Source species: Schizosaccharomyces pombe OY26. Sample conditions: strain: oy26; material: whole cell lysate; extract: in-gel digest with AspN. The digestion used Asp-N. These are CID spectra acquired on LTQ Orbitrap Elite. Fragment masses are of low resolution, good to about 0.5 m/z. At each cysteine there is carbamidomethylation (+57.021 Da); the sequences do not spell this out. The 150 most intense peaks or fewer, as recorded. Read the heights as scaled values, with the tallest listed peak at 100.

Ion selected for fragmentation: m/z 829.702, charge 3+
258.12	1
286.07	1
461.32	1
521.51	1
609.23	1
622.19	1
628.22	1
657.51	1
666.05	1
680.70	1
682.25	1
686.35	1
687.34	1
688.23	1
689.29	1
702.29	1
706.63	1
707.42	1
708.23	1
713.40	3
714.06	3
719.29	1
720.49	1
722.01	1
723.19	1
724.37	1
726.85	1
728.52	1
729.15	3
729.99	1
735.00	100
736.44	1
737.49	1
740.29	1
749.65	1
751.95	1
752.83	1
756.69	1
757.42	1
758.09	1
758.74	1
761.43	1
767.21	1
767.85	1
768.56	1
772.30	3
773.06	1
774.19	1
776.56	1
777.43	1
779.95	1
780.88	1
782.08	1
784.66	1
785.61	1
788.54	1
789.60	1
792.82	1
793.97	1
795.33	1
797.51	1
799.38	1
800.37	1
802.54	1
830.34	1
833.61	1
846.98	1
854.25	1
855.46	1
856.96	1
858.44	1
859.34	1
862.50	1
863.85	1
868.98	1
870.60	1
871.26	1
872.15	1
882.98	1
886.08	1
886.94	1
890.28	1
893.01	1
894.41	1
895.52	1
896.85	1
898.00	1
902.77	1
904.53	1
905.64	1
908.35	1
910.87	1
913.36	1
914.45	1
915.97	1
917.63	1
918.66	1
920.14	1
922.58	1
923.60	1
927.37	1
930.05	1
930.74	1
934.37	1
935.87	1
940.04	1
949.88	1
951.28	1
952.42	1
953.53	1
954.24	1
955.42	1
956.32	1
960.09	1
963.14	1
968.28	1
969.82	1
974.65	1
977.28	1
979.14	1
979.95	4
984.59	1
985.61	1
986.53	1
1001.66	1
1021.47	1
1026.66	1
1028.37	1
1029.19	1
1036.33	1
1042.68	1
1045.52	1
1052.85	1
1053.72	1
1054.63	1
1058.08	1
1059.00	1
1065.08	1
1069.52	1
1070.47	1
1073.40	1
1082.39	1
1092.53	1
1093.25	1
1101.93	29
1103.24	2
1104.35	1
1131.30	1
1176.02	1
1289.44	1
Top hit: DGLPM[+15.9949]GNAAELCAEEHSIDRASQ (prob. 0.60)
Assigned peaks:
714.06 → b14-H2O²⁺
735.00 → y20³⁺
772.30 → b8
1101.93 → y20²⁺